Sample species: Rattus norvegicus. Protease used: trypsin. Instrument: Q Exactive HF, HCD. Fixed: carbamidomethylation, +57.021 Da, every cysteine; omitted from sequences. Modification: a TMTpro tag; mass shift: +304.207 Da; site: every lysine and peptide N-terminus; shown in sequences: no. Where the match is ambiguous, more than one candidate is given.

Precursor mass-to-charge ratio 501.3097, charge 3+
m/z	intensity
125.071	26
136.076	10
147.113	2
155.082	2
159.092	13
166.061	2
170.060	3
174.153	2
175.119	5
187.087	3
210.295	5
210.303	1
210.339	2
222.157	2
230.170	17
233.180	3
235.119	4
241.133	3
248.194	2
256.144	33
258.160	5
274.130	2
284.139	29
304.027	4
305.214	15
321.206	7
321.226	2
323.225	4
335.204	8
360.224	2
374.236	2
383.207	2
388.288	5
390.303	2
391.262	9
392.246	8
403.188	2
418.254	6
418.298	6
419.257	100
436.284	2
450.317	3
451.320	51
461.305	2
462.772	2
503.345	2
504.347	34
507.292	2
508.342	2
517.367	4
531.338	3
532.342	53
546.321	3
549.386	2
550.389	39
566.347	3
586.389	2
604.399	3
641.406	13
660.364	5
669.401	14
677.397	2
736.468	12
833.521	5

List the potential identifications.
NIHPWVK (prob. 99%)

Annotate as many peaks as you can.
159.092: imm. W
235.119: internal HP
256.144: internal PW-CO
284.139: internal PW
305.214: intact tag
335.204: b3++
360.224: y3-NH3++
383.207: internal PWV
391.262: a1+
419.257: b1+
451.320: y1+
504.347: a2+
532.342: b2+
550.389: y2+
641.406: a3+
669.401: b3+
736.468: y3+
833.521: y4+